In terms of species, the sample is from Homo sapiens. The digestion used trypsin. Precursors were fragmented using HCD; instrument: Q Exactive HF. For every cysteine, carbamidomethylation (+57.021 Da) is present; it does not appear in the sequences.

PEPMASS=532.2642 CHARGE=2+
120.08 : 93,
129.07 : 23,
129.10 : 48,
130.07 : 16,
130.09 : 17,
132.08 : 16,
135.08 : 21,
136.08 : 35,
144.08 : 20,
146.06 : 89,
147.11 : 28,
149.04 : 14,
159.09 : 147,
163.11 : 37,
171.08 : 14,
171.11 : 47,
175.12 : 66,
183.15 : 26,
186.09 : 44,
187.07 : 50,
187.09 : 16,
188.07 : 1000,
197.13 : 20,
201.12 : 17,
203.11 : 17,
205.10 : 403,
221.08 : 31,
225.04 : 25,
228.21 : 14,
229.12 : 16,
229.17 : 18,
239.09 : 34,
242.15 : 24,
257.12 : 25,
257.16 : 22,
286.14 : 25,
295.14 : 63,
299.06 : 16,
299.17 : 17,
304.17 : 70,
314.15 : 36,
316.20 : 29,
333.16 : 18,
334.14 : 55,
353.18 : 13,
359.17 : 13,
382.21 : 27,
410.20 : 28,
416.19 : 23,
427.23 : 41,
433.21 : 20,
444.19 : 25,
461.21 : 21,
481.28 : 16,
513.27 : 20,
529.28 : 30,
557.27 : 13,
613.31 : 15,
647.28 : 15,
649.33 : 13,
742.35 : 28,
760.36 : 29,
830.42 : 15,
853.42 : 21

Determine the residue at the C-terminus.
W, tryptophan.

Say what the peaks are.
120.08,imm(F)
159.09,imm(W)
171.11,b2
186.09,GAG internal
187.09,y1-H2O
205.10,y1
242.15,b3
257.12,AGQ internal
286.14,GEV internal
299.17,b4
304.17,y2
314.15,GAGQ internal
333.16,GQF internal
334.14,FGE internal
410.20,b5-NH3
427.23,b5
433.21,y3
557.27,b6-NH3
613.31,b7-H2O
742.35,b8-H2O
760.36,b8

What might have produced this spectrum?
LGAGQFGEVW
Certainty: 99%

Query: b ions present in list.
b2, b3, b4, b5 and b8.

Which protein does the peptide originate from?
Tyrosine-protein kinase HCK (HCK, P08631), residues 268 to 277; the same sequence is also encoded elsewhere (other genes: 2).

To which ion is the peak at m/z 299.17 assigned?
The m/z 299.17 peak is b4, meaning the first 4 residues (LGAG), charge 1+.

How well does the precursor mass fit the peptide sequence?
Computed m/z 532.2640, giving +0.4 ppm error.